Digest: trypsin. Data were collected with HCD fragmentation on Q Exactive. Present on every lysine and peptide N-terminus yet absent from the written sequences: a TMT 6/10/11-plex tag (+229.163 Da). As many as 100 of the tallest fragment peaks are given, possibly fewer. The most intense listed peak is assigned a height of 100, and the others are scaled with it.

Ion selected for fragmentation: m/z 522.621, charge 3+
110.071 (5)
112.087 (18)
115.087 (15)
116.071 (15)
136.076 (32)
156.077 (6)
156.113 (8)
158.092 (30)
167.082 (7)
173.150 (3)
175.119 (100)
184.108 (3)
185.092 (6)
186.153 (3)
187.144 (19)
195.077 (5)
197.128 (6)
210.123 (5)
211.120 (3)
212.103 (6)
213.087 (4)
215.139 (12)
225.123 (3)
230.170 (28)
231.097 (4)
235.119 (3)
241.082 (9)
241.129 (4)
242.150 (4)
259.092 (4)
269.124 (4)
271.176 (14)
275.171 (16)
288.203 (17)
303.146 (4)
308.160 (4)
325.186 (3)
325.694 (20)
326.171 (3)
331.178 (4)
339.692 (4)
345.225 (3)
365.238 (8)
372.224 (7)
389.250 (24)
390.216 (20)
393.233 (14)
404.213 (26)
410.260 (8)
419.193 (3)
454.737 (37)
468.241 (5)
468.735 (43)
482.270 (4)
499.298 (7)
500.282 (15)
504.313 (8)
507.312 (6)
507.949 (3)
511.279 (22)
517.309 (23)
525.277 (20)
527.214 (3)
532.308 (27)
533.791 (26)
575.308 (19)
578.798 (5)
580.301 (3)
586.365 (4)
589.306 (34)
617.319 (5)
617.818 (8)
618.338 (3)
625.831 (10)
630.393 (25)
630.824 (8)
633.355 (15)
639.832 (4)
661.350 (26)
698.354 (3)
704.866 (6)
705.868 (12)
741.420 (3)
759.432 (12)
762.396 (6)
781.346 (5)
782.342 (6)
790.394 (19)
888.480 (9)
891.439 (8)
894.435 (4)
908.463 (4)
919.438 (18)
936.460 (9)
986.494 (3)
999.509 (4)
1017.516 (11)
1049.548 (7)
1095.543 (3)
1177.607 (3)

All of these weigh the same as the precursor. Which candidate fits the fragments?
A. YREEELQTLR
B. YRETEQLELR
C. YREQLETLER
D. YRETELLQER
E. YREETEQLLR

Selected: A, YREEELQTLR. Compare the matched b and y ions: 19 for A, 12 for B, 7 for C, 10 for D and 12 for E.

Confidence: near certain, 99%
Peak annotations: 175.119 y1, 288.203 y2, 389.250 y3, 517.309 y4, 630.393 y5, 759.432 y6, 888.480 y7, 1017.516 y8, 393.233 b1, 275.171 b2^2, 339.692 b3^2, 404.213 b4^2, 936.460 b5, 468.735 b5^2, 1049.548 b6, 525.277 b6^2, 1177.607 b7, 589.306 b7^2, 639.832 b8^2, 158.092 y1-NH3, 271.176 y2-NH3, 372.224 y3-NH3, 499.298 y4-H2O, 500.282 y4-NH3, 741.420 y6-H2O, 999.509 y8-H2O, 578.798 y9-NH3^2, 532.308 b2-NH3, 661.350 b3-NH3, 331.178 b3-NH3^2, 790.394 b4-NH3, 919.438 b5-NH3, 580.301 b7-H2O^2, 630.824 b8-H2O^2, 365.238 a1, 908.463 a5, 187.144 int. TL-CO, 197.128 int. TL-H2O, 215.139 int. TL, 231.097 int. EE-CO, 241.082 int. EE-H2O, 242.150 int. LQ, 259.092 int. EE, 112.087 imm R-NH3, 136.076 imm Y, 230.170 whole tag